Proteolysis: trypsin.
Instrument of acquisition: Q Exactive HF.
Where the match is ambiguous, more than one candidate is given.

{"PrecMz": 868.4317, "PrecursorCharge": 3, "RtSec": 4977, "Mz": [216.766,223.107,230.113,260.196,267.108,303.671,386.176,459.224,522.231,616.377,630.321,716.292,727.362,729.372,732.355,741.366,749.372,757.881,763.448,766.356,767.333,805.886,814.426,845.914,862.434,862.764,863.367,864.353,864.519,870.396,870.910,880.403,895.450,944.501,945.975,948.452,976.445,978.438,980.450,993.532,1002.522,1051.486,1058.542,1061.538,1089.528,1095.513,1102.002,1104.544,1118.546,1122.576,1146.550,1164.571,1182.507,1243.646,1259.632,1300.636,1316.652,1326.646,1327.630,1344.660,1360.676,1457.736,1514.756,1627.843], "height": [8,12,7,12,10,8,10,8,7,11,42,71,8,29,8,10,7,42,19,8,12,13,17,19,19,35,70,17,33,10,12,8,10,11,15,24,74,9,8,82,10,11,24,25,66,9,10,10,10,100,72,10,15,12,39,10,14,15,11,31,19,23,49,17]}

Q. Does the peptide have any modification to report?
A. No modifications to list.

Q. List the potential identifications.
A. NRDQSDFILGPTHEETFTNLIR
Reliability: high

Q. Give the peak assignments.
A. 1122.576 y9, 993.532 y8, 976.445 b8, 1146.550 b10, 716.292 b6, 863.367 b7, 1089.528 b9, 1514.756 y13, 630.321 y10^2, 757.881 y13^2, 1259.632 y10, 862.764 precursor-NH3^3, 1344.660 b12, 729.372 y12^2, 1061.538 a9, 948.452 a8, 1457.736 y12, 862.434 precursor-H2O^3, 1360.676 y11, 763.448 y6, 814.426 y14^2, 1627.843 y14, 1326.646 b12-H2O, 1316.652 a12, 805.886 b14^2, 1327.630 b12-NH3, 616.377 y5, 944.501 y16^2, 267.108 internal HE, 741.366 b13^2, 1102.002 b19^2, 870.396 b15^2, 386.176 b3, 732.355 b13-H2O^2, 749.372 y13-NH3^2